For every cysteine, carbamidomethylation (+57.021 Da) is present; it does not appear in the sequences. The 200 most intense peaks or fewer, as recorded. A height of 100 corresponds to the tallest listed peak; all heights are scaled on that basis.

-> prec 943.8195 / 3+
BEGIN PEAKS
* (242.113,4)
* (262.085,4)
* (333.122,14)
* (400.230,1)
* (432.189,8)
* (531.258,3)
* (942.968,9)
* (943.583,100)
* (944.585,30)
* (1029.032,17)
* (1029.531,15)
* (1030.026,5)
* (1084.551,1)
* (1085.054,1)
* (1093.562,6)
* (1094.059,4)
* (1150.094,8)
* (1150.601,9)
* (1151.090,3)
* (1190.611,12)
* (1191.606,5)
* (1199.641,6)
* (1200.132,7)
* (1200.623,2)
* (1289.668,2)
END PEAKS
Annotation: 1093.562 is y10 | 1190.611 is y11 | 1289.668 is y12 | 1029.032 is y20²⁺ | 1150.094 is y22²⁺ | 1199.641 is y23²⁺ | 262.085 is b2 | 333.122 is b3 | 432.189 is b4 | 531.258 is b5 | 1084.551 is y21-H2O²⁺ | 1029.531 is y20²⁺+i | 1030.026 is y20²⁺+2i | 1085.054 is y21-H2O²⁺+i | 1150.601 is y22²⁺+i | 1191.606 is y11+i
Candidates, best first:
1. TCAVVIEPIQGESGVVPADKAYLEGAR, 90%
Modifications: only the fixed ones | Mass error: -0.4 ppm | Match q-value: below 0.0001 | Stretches of unproven order: T1-C2, I6-E7, P8-V15, A18-R27

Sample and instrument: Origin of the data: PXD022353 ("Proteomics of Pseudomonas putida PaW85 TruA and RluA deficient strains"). Species: Pseudomonas putida KT2440. The protease here was trypsin. Instrument of acquisition: LTQ Orbitrap XL.